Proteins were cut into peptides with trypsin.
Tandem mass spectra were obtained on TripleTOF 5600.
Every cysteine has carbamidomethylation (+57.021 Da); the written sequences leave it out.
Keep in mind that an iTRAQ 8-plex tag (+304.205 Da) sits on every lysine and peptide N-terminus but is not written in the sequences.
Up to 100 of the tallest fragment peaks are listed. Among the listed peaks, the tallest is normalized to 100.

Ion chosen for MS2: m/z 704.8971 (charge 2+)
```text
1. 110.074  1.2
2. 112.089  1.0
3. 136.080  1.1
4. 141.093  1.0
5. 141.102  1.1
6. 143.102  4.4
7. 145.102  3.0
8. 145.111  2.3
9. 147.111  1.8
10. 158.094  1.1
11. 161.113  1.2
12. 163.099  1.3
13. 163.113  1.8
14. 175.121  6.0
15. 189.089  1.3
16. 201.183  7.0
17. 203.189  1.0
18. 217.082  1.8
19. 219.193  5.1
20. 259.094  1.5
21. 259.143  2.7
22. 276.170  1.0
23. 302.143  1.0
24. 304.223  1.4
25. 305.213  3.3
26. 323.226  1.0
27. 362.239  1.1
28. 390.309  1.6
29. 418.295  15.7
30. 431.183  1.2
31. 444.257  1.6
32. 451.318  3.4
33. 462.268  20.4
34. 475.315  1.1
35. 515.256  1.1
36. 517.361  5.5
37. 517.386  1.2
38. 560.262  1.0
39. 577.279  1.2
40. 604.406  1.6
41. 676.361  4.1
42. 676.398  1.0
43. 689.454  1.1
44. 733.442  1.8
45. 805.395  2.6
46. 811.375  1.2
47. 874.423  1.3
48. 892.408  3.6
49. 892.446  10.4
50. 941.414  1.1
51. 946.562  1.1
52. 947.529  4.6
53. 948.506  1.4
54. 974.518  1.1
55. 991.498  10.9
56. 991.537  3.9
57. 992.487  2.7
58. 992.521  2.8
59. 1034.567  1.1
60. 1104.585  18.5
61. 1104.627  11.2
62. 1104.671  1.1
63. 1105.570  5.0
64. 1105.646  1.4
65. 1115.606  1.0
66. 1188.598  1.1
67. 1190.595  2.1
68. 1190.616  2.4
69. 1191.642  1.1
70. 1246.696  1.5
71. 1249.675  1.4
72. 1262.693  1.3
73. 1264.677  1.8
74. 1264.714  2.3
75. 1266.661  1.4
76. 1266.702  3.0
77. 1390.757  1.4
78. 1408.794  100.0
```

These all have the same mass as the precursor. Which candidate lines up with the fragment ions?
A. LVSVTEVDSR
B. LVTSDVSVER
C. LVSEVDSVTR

The answer is LVSEVDSVTR, option C. The number of matched b and y ions is 7 for A, 6 for B and 13 for C.

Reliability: 0.99
Identified fragments: y1-NH3+ at 158.09, y1+ at 175.12, y2-NH3+ at 259.14, y2+ at 276.17, intact tag at 305.21, a1+ at 390.31, b1+ at 418.30, y4-H2O+ at 444.26, y4+ at 462.27, b2+ at 517.36, y5-NH3+ at 560.26, b3+ at 604.41, y6+ at 676.36, b4+ at 733.44, y7+ at 805.40, y8-H2O+ at 874.42, y8+ at 892.45, b6+ at 947.53, y9+ at 991.50, b7+ at 1034.57, b8-H2O+ at 1115.61, precursor+ at 1408.79